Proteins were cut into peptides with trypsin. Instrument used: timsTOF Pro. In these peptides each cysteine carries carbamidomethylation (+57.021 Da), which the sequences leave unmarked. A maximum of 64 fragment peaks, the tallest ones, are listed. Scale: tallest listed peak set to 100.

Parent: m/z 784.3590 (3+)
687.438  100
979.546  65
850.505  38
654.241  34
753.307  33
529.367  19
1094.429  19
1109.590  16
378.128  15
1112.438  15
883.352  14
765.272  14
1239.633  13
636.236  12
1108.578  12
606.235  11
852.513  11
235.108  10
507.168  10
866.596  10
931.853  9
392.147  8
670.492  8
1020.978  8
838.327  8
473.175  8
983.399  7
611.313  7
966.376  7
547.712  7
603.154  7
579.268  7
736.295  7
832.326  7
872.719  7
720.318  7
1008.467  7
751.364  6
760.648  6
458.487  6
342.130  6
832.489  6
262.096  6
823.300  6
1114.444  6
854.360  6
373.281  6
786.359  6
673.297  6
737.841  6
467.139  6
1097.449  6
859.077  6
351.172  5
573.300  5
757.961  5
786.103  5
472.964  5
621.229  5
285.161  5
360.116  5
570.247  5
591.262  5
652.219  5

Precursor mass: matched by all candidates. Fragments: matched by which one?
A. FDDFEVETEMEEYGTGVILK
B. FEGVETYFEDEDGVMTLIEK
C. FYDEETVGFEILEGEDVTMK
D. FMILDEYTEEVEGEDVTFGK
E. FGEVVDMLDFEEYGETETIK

The answer is A. Matched b and y fragment ions: 12 for A, 0 for B, 1 for C, 1 for D and 0 for E.

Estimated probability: 0.99
Fragment assignments:
687.44: y7
979.55: y9
850.51: y8
654.24: b5
753.31: b6
529.37: y5
1094.43: b9-18
378.13: b3
1112.44: b9
1239.63: y11
636.24: b5-18
1108.58: y10
235.11: a2
507.17: int DDFE
392.15: int DFE
983.40: b8
611.31: y11-18^2
832.49: y8-18
373.28: y3
360.12: b3-18